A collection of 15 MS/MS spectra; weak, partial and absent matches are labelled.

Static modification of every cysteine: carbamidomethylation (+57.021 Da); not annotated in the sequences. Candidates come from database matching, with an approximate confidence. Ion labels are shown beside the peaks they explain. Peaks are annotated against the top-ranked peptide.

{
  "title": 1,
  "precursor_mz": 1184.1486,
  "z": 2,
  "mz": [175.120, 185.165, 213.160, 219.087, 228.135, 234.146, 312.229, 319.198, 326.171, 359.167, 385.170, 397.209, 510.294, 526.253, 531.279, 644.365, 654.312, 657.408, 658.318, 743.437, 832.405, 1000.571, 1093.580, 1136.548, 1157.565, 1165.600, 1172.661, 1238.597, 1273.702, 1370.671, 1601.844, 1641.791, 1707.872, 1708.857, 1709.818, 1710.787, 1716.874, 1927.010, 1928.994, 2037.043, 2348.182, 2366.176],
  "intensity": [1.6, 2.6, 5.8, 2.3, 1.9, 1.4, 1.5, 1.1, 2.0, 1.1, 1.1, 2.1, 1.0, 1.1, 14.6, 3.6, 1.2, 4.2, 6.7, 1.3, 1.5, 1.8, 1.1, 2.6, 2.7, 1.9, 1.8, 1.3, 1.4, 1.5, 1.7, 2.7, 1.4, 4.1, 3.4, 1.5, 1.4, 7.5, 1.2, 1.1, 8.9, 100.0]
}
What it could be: no confident match
Measured neutral mass: 2366.283 Da

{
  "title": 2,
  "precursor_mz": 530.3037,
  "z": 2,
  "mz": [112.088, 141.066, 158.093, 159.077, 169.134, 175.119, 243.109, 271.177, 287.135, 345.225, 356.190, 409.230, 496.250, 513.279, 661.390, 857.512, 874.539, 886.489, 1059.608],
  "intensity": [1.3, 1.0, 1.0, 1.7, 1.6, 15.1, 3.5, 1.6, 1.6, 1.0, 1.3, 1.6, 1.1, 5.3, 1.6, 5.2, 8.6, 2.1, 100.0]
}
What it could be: none found
Measured neutral mass: 1058.593 Da

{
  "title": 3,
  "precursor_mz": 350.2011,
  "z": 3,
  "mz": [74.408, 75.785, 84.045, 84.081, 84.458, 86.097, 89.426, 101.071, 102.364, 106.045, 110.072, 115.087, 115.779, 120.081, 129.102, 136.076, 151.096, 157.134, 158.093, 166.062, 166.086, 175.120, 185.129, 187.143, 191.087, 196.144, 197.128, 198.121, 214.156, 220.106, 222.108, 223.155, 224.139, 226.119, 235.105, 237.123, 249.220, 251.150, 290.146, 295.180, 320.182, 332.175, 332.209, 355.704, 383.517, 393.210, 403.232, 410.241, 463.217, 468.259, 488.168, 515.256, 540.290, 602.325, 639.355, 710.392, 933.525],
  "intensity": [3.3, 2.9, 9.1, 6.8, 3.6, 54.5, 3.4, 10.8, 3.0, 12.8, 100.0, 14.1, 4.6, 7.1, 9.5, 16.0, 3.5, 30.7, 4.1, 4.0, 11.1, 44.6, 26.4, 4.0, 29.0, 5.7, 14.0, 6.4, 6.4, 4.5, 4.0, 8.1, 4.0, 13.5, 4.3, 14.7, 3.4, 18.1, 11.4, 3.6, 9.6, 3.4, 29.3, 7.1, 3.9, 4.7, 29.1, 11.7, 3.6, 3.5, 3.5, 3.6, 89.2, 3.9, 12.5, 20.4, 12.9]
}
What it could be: no reliable match
Measured neutral mass: 1047.581 Da

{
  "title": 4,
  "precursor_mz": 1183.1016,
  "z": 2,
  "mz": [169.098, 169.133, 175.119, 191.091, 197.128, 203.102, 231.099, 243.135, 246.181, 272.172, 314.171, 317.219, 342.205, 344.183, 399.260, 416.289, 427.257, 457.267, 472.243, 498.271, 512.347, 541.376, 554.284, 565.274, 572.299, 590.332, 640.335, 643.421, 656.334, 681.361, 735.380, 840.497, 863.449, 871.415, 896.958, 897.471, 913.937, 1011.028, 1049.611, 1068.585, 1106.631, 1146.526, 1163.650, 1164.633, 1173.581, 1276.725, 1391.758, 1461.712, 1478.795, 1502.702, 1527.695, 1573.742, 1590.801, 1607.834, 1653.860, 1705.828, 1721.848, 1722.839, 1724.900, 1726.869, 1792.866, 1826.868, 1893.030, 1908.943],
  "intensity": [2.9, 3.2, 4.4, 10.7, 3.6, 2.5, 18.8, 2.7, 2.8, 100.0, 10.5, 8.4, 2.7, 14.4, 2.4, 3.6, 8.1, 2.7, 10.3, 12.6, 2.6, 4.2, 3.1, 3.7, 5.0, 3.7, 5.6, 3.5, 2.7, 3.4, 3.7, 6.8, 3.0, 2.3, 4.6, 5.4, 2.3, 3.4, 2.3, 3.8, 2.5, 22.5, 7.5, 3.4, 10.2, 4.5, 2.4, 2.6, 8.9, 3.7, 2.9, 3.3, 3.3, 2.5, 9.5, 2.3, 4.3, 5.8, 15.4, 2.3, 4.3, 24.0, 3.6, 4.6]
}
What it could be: unidentified
Measured neutral mass: 2364.189 Da

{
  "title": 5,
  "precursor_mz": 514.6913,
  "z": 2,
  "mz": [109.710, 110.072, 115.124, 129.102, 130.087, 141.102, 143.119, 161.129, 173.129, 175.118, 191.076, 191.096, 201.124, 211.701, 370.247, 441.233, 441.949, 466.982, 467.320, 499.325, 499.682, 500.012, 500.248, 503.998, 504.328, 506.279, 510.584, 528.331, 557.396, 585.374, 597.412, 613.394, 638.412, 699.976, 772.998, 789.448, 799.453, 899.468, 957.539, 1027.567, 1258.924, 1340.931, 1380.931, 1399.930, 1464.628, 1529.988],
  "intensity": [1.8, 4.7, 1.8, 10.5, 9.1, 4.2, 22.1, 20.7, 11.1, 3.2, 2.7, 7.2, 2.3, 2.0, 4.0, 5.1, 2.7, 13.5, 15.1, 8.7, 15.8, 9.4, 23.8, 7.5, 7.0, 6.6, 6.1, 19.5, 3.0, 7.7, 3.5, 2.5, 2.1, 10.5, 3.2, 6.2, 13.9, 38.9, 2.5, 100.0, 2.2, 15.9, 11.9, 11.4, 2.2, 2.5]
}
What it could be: no confident match
Measured neutral mass: 1027.368 Da

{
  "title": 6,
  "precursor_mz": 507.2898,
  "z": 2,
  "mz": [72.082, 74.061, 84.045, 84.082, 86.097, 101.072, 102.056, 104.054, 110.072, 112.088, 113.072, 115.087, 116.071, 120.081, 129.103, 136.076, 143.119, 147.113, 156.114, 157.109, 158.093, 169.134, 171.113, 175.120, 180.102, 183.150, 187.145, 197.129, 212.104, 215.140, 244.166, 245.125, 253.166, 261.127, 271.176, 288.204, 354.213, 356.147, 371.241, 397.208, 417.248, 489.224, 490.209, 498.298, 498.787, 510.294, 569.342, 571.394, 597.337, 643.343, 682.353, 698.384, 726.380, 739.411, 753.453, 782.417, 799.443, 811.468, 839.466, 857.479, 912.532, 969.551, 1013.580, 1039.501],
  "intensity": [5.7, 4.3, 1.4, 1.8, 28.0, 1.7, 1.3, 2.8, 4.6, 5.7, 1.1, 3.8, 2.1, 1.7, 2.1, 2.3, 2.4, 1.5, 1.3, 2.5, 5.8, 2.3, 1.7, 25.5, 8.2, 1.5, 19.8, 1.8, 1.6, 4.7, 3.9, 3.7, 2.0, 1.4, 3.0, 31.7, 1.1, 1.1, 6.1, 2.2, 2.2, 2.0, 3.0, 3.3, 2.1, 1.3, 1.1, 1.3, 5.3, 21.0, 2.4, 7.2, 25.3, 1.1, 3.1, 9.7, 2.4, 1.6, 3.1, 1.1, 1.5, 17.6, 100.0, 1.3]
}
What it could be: not identified
Measured neutral mass: 1012.565 Da

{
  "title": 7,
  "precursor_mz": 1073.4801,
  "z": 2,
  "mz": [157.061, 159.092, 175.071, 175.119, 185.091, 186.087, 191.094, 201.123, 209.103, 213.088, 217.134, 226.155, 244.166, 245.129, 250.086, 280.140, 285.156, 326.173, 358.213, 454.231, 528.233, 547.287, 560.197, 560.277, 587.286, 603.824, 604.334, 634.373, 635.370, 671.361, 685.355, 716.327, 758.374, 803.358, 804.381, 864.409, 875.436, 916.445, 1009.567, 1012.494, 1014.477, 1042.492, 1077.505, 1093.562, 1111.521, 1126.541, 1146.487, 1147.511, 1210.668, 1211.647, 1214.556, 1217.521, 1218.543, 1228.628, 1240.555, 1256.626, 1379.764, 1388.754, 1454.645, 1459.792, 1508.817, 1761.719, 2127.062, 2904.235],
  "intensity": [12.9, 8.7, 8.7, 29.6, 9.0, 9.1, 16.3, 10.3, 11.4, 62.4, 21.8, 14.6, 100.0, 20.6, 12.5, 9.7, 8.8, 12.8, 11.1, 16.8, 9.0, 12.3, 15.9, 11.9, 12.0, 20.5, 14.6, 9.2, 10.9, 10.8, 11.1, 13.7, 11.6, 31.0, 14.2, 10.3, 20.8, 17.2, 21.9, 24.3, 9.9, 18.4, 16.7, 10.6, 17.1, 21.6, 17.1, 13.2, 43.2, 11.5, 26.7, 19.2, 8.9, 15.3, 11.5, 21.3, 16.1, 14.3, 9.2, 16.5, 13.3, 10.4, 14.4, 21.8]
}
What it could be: unknown
Measured neutral mass: 2144.946 Da

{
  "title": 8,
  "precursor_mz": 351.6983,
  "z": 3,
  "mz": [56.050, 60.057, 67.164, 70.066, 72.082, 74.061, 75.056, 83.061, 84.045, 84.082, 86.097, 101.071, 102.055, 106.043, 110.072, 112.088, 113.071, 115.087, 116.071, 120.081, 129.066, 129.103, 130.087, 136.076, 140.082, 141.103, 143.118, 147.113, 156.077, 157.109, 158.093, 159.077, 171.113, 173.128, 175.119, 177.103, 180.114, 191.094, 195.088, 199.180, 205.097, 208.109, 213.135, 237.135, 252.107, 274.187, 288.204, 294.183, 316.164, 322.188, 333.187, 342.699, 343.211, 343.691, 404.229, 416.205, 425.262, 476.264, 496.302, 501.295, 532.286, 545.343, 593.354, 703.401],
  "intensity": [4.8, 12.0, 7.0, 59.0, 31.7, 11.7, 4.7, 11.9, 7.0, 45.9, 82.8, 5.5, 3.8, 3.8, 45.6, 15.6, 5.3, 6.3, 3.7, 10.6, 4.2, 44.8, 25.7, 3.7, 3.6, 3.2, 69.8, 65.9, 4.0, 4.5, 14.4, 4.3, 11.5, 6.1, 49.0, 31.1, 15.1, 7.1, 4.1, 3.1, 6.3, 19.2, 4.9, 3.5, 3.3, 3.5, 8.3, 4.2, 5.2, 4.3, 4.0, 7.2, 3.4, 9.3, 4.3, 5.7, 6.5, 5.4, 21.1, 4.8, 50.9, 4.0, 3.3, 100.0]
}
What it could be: no confident match
Measured neutral mass: 1052.073 Da

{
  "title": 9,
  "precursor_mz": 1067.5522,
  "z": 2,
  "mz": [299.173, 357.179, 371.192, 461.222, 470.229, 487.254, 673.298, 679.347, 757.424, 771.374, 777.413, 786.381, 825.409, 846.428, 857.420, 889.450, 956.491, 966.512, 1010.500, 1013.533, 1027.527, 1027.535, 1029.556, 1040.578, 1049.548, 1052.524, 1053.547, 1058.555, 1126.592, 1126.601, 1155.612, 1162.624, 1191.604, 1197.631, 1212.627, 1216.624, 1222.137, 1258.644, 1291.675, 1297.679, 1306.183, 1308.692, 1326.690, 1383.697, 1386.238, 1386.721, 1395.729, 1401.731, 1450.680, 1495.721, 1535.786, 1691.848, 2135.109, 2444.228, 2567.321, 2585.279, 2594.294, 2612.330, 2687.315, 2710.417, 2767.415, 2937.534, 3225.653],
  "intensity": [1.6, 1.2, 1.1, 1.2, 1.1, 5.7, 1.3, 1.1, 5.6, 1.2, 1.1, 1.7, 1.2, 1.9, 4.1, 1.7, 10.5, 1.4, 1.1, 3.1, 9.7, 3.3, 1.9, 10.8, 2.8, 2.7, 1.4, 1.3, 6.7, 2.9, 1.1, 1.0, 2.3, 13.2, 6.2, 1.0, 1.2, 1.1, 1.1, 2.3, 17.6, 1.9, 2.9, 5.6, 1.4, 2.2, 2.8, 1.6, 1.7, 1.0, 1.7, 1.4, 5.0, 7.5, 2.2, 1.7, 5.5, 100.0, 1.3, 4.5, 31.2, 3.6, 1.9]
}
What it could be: unknown
Measured neutral mass: 2133.090 Da

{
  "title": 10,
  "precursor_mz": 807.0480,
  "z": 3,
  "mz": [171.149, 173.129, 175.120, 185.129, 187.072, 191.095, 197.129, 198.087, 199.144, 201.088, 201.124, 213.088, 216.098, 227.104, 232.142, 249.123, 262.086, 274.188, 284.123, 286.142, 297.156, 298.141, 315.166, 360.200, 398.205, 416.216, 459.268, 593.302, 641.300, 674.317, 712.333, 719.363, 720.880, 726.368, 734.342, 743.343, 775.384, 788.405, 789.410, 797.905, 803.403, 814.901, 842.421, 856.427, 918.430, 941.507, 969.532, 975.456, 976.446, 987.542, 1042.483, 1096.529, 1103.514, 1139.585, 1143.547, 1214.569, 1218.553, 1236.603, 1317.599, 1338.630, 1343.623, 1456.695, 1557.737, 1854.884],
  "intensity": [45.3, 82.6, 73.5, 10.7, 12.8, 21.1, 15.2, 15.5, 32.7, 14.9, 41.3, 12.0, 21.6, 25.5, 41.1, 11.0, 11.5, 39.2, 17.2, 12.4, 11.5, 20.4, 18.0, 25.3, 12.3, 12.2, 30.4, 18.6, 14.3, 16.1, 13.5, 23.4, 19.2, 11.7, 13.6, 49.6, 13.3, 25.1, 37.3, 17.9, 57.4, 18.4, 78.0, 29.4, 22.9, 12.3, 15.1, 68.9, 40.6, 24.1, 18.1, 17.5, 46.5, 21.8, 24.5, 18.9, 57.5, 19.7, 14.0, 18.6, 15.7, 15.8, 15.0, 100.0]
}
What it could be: unidentified
Measured neutral mass: 2418.122 Da

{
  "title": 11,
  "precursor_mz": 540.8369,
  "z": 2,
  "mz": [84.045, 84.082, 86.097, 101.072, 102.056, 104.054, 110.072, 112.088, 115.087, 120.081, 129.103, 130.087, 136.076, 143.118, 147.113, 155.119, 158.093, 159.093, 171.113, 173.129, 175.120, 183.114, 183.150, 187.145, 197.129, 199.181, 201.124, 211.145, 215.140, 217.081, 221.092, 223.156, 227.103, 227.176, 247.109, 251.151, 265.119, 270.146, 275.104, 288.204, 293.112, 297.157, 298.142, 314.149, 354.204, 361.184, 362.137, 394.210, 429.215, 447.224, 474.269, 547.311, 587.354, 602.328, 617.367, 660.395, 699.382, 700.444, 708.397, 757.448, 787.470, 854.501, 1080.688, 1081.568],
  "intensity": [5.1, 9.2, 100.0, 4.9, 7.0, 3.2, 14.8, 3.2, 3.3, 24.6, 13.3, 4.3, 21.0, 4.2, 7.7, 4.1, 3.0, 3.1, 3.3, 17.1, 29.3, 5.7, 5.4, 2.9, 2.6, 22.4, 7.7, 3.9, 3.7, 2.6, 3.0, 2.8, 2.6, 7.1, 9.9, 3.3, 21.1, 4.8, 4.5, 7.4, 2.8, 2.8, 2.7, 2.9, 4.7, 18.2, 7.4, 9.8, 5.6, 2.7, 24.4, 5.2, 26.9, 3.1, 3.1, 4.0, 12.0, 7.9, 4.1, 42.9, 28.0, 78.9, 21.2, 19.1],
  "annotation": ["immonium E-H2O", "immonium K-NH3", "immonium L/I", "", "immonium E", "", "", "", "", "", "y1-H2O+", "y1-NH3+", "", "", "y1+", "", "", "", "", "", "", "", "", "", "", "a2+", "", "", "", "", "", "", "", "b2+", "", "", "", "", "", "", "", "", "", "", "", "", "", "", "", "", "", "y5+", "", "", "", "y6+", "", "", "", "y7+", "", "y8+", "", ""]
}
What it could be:
#1 LIPPLTIGEK (prob. 90%)
Calculated mass: 1079.6590 Da
Bonds covered: 5 of 9
Protein: Putrescine aminotransferase (patA1, A0ABY3YVX3)
Organism: Streptomyces rimosus
Measured neutral mass: 1079.659 Da

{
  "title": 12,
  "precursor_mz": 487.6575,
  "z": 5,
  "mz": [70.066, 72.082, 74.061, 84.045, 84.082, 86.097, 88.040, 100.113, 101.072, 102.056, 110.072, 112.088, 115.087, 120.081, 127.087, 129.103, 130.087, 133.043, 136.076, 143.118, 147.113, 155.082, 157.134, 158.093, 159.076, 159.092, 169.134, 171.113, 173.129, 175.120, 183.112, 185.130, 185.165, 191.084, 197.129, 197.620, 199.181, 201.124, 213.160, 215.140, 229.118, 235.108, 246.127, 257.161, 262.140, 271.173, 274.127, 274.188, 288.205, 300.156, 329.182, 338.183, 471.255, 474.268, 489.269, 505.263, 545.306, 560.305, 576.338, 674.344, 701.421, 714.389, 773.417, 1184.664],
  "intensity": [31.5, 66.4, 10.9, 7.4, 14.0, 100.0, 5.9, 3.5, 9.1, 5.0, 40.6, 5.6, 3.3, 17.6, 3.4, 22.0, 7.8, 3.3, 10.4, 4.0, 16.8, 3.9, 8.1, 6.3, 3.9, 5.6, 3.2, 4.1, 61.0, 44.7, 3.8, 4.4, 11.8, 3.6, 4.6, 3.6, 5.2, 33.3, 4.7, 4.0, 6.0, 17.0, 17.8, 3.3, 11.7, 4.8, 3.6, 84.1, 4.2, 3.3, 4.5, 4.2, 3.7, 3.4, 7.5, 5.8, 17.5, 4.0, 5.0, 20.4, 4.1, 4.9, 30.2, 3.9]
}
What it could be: none found
Measured neutral mass: 2433.251 Da

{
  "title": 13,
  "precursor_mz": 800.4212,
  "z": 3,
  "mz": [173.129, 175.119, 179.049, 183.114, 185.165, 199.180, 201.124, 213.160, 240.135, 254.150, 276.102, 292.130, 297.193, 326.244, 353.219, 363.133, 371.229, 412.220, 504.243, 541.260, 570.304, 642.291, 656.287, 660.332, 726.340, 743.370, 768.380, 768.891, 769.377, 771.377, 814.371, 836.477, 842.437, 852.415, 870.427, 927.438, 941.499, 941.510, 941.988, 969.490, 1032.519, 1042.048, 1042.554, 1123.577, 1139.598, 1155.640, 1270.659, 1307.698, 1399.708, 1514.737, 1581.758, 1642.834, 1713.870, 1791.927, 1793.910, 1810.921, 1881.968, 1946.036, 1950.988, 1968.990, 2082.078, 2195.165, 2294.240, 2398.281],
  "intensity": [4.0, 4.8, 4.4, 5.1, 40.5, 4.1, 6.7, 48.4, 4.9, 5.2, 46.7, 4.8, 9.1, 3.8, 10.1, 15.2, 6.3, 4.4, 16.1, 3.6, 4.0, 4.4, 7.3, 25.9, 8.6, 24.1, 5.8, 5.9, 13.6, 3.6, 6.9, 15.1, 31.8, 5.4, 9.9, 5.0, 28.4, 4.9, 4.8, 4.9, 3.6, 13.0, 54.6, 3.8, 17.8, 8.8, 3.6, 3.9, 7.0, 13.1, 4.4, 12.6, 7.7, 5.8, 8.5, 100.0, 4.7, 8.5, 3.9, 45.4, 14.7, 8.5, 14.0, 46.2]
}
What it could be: not identified
Measured neutral mass: 2398.242 Da

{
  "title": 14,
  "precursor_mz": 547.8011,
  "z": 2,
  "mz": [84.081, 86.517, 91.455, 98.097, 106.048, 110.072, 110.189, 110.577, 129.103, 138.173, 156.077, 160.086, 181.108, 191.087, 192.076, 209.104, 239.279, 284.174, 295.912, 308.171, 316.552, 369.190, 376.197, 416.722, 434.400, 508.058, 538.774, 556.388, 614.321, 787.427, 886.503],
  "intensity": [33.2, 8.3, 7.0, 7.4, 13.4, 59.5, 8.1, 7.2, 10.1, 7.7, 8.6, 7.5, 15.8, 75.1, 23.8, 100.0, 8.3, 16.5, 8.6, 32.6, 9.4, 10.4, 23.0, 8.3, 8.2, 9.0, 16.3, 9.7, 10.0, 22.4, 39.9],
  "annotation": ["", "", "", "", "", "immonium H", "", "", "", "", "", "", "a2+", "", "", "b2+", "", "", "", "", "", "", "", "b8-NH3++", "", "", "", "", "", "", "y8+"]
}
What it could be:
#1 HAWARLGGAR (prob. 40%)
#2 something unlisted (prob. 60%)
Measured neutral mass: 1093.588 Da

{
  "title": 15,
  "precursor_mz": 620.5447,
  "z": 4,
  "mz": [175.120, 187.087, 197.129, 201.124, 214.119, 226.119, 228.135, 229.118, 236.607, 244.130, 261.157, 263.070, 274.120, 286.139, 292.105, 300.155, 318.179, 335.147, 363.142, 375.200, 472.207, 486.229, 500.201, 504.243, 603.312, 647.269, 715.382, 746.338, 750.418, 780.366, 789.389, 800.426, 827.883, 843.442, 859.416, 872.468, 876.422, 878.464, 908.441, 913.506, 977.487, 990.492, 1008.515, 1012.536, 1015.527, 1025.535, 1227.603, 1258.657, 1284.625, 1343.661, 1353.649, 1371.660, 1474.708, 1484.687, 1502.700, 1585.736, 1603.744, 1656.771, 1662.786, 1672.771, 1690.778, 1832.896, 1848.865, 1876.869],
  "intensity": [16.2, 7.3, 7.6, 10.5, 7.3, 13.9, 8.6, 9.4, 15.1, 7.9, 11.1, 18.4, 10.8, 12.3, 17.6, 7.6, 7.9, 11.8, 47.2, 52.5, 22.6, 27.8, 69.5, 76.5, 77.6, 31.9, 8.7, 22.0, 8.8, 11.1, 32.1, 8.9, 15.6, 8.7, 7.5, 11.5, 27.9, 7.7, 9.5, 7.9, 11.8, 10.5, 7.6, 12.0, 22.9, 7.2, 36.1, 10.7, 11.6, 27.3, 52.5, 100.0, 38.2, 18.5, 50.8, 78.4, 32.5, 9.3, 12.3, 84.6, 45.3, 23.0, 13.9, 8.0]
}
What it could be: no reliable match
Measured neutral mass: 2478.150 Da

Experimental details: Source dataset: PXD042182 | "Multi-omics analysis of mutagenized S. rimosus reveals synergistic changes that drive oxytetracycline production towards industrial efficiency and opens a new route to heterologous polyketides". Taxon: Streptomyces rimosus subsp. rimosus. Digestion of the proteins employed trypsin. Instrument | Q Exactive HF. Fragment peaks have been charge-reduced to 1+ wherever their charge could be determined.